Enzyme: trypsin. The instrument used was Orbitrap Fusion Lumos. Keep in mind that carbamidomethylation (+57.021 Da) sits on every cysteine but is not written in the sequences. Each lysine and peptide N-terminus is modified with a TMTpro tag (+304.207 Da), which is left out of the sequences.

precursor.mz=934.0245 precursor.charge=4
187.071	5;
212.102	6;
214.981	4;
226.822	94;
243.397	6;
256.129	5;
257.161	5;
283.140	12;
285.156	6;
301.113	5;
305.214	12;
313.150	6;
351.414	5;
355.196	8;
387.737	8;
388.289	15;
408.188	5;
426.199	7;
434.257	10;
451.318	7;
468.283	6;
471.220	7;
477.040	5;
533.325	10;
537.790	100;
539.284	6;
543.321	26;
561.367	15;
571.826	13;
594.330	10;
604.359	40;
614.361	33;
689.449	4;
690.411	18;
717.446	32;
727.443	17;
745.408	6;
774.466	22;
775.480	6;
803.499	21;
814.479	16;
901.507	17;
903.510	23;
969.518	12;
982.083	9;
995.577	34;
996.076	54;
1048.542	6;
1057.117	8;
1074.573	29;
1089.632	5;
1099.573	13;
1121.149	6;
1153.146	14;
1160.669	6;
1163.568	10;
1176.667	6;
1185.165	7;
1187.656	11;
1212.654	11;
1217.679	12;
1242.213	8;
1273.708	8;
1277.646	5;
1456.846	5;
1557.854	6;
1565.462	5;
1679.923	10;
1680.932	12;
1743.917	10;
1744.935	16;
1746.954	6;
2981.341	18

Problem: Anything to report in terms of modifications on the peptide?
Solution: Yes - oxidation on M22.

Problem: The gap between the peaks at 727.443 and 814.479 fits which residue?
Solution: That is a gap of 87.036, so it matches serine (S) (residue mass 87.032).

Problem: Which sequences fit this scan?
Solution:
- EVALGENGIIEGAKPGTVLIDM(+15.99)SSIAPLASR | 99%

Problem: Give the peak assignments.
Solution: internal PGT at 256.129, internal NGI at 285.156, internal GEN at 301.113, tag ion at 305.214, internal PGTV at 355.196, b1 at 434.257, internal PGTVL at 468.283, b2 at 533.325, y5 at 543.321, internal GAK at 561.367, b3 at 604.359, y6 at 614.361, a4 at 689.449, internal EGAK at 690.411, b4 at 717.446, y7 at 727.443, b5 at 774.466, y8 at 814.479, y9 at 901.507, b6 at 903.510, b14^2 at 995.577, b14^2+i at 996.076, y10 at 1048.542, b8 at 1074.573, y11-CH4SO at 1099.573, y11 at 1163.568, b9 at 1187.656, y12-CH4SO at 1212.654, y22^2 at 1273.708, b13 at 1557.854, y17-CH4SO at 1679.923, y17-CH4SO+i at 1680.932, y17 at 1743.917, y17+i at 1744.935

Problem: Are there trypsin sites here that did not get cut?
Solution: No site was missed.

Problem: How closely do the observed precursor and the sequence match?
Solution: The error is +1.6 ppm relative to the theoretical m/z of 934.0230.